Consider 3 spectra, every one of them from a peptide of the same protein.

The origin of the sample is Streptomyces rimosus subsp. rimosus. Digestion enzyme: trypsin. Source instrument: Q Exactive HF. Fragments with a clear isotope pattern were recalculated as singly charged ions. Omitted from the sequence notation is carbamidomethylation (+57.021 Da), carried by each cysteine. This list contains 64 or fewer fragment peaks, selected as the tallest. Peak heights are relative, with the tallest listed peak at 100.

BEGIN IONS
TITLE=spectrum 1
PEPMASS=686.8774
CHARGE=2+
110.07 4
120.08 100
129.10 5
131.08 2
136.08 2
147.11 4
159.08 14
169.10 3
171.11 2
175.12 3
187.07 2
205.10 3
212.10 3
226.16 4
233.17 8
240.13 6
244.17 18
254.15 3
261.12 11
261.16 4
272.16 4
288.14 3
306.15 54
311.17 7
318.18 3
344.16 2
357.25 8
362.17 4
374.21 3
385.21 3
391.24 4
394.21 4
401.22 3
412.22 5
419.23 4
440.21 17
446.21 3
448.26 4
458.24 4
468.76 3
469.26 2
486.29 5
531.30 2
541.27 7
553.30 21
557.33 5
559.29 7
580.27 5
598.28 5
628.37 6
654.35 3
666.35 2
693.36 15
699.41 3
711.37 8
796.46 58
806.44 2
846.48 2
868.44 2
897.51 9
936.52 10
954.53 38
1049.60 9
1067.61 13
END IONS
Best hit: TGFLGTPAAAELPK
Probability correct: 0.99
Not ruled out: nothing close
Fragment ions: [(120.08, "imm F"), (796.46, "y8+"), (306.15, "b3+"), (954.53, "y10+"), (553.30, "PAAAEL internal"), (244.17, "y2+"), (440.21, "PAAAE internal"), (159.08, "b2+"), (1067.61, "y11+"), (936.52, "y10-H2O+"), (1049.60, "y11-H2O+"), (897.51, "y9+"), (357.25, "y3+"), (233.17, "FL-CO internal"), (559.29, "b6-H2O+"), (311.17, "PAAA internal"), (628.37, "y6+"), (240.13, "PAA internal"), (129.10, "y1-H2O+"), (486.29, "y4+"), (557.33, "y5+"), (261.16, "FL internal"), (419.23, "b4+"), (391.24, "a4+"), (458.24, "b5-H2O+"), (147.11, "y1+"), (226.16, "y2-H2O+"), (169.10, "PA internal"), (699.41, "y7+"), (468.76, "y10-H2O++"), (385.21, "AAEL internal"), (205.10, "GF internal"), (318.18, "GFL internal"), (288.14, "b3-H2O+"), (171.11, "LG internal"), (131.08, "a2+")]

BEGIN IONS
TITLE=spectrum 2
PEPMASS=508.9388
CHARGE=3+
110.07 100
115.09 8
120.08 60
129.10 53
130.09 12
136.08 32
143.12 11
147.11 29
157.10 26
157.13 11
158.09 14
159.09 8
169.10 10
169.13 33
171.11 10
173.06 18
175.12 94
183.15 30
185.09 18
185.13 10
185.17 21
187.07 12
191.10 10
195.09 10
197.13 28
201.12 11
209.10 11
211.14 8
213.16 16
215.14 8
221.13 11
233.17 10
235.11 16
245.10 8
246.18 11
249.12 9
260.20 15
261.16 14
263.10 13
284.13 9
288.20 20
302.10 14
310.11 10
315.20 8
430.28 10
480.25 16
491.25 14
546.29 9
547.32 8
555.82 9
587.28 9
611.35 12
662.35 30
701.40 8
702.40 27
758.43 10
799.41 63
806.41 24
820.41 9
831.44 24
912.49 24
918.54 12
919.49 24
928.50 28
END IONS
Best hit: DGELVVLHDTSLAR
Probability correct: 0.99
Not ruled out: nothing close
Fragment ions: [(110.07, "imm H"), (175.12, "y1+"), (799.41, "y7+"), (662.35, "y6+"), (912.49, "y8+"), (173.06, "b2+"), (158.09, "y1-NH3+"), (302.10, "b3+"), (555.82, "y10++"), (547.32, "y5+")]

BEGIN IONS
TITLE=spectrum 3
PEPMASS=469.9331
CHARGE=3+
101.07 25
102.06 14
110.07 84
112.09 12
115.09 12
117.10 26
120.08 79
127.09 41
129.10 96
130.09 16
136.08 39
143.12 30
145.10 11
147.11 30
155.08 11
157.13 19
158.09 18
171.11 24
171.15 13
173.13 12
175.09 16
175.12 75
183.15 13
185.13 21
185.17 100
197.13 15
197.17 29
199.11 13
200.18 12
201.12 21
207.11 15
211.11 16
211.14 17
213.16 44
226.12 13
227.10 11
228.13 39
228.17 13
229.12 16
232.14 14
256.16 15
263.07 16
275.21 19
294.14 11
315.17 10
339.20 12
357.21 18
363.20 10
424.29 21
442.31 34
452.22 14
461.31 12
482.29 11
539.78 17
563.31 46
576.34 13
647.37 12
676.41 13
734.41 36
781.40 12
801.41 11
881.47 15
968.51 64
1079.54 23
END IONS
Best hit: LVVQSFSADSVKK
Probability correct: 0.99
Not ruled out: nothing close
Fragment ions: [(185.17, "a2+"), (129.10, "y1-H2O+"), (120.08, "imm F"), (968.51, "y9+"), (213.16, "b2+"), (734.41, "y7+"), (147.11, "y1+"), (101.07, "imm Q"), (1079.54, "y10-NH3+"), (275.21, "y2+"), (539.78, "y10-H2O++"), (130.09, "y1-NH3+"), (881.47, "y8+"), (576.34, "y5+"), (461.31, "y4+"), (647.37, "y6+"), (315.17, "VQS internal")]

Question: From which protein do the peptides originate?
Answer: Glycerophosphoryl diester phosphodiesterase (ugpQ4, A0ABY3ZA53).

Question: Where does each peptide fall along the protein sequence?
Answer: DGELVVLHDTSLAR (75-88), LVVQSFSADSVKK (183-195), TGFLGTPAAAELPK (205-218).

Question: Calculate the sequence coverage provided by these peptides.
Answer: The protein has 293 residues and they cover 41 of them (14%).